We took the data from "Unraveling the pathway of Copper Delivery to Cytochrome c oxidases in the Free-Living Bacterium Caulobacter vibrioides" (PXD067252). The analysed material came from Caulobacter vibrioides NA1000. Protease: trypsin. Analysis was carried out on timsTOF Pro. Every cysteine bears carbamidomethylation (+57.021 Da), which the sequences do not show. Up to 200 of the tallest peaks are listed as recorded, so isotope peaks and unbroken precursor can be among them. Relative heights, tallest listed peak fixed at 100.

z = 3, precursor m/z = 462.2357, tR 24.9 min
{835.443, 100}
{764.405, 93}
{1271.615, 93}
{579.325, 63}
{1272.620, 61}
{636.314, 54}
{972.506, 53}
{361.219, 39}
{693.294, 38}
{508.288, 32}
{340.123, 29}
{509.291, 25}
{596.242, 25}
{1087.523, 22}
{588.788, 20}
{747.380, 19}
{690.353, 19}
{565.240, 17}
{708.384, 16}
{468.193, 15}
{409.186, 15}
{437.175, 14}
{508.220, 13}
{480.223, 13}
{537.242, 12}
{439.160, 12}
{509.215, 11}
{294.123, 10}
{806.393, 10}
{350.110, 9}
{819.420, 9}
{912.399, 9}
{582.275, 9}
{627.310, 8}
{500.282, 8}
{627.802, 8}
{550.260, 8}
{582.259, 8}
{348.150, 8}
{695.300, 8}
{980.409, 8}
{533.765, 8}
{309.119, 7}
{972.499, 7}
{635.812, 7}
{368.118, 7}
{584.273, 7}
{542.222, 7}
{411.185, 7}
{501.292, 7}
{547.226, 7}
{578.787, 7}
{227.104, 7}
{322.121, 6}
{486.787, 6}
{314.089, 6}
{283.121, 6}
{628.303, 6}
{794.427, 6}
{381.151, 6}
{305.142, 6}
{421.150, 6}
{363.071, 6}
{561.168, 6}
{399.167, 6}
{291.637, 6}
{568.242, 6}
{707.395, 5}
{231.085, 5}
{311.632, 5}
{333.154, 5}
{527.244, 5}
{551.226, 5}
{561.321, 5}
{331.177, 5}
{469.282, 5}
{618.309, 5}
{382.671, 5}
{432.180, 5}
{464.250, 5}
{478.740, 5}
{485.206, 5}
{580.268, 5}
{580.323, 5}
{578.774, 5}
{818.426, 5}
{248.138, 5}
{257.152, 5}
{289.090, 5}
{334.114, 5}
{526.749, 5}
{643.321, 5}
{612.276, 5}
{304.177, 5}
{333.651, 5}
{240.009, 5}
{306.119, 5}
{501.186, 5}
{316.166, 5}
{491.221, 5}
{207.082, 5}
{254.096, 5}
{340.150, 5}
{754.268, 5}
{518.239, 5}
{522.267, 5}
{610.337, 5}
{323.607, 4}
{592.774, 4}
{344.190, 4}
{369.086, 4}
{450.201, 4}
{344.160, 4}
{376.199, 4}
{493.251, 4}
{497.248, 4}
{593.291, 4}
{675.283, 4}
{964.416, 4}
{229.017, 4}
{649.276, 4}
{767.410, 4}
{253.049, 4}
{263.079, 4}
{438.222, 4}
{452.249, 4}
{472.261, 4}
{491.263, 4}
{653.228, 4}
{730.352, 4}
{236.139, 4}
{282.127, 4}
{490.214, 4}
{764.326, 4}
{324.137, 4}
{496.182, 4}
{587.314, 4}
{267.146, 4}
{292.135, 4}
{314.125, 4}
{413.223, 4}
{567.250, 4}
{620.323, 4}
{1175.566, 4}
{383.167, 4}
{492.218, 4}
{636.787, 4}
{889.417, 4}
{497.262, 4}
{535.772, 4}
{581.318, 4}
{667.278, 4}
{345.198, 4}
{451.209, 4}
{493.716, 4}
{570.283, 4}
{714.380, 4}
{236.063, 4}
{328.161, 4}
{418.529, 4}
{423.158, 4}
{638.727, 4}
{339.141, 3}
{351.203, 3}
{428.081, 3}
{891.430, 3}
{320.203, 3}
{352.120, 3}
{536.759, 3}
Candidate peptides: {"LPSDHAGQAFSVR": "99%"}
Modified residues: none
Calculated monoisotopic mass: 1383.6895 Da
Explained intensity: 44%
Backbone bonds with an ion: 8 of 12
Protein match: Multifunctional fusion protein (ribA, A0A0H3C6U2)
Species: Caulobacter vibrioides
Order not fixed by the main ion series: P2-S3, G7-Q8, S11-R13
Annotated peaks:
835.443 → y8
764.405 → y7
1271.615 → y12
579.325 → y5
1272.620 → y12 iso1
636.314 → y12++
361.219 → y3
508.288 → y4
340.123 → internal-SDH
1087.523 → y10
747.380 → y7-NH3
690.353 → y6-NH3
565.240 → internal-PSDHAG
437.175 → internal-PSDH
627.310 → y12-H2O++
627.802 → y12-NH3++
550.260 → b5
972.499 → y9
628.303 → y12-NH3++ iso1
381.151 → internal-DHAG
561.321 → y5-H2O
580.323 → y5 iso1
578.774 → y11-H2O++
818.426 → y8-NH3
522.267 → a5
344.190 → y3-NH3
491.263 → y4-NH3
328.161 → internal-AGQA